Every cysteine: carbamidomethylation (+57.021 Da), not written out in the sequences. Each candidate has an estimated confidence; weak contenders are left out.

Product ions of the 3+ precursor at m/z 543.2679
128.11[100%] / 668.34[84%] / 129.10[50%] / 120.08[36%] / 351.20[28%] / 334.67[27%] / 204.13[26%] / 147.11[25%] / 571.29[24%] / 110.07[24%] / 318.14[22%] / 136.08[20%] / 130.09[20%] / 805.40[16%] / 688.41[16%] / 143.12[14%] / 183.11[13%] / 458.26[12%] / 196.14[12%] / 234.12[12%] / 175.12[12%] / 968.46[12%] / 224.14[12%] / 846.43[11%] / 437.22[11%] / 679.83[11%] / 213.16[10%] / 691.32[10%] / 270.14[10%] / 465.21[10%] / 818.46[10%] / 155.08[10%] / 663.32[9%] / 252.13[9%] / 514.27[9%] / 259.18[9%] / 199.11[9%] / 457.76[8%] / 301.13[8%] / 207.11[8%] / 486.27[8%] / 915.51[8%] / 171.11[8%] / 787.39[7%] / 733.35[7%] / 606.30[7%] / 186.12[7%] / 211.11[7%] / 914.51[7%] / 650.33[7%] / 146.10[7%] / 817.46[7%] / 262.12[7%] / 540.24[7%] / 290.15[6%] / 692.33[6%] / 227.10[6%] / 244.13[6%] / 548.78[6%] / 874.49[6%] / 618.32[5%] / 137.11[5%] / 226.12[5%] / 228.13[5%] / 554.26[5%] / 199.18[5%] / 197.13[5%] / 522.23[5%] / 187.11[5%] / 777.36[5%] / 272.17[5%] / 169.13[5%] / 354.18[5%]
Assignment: [+42.0106]-INFDKYHPGYFGK
ID confidence: 0.99
Modified residues: acetylation on the N-terminus
Monoisotopic mass: 1626.7831 Da
Precursor error: -0.7 ppm
Source protein: Large ribosomal subunit protein uL15 (RPL27A, P46776)
Protein positions: 43-55
Taxon: Homo sapiens
Residues the ladder does not order: I1-N2
Labelled peaks: 128.11 a1, 668.34 y6, 129.10 y1-H2O, 120.08 immonium F, 351.20 y3, 334.67 y6++, 204.13 y2, 147.11 y1, 571.29 y5, 110.07 immonium H, 318.14 internal-PGY, 136.08 immonium Y, 130.09 y1-NH3, 805.40 y7, 234.12 internal-NF-CO, 968.46 y8, 679.83 y11++, 270.14 b2, 465.21 internal-PGYF, 155.08 internal-PG, 252.13 b2-H2O, 514.27 y4, 301.13 internal-YH, 606.30 y10++, 186.12 y2-H2O, 262.12 internal-NF, 244.13 internal-DK, 548.78 y9++, 554.26 y5-NH3, 522.23 internal-PGYFG, 187.11 y2-NH3

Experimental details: Sample: Homo sapiens. Conditions of this sample: clinical group: histologically normal; time: adult; material: B cells; extract: SDS-PAGE gel protein fractionation; method: gel fractionation, LTQ Orbitrap Elite; fraction: 21. Proteins were subjected to digestion with trypsin. How were the ions fragmented? By HCD.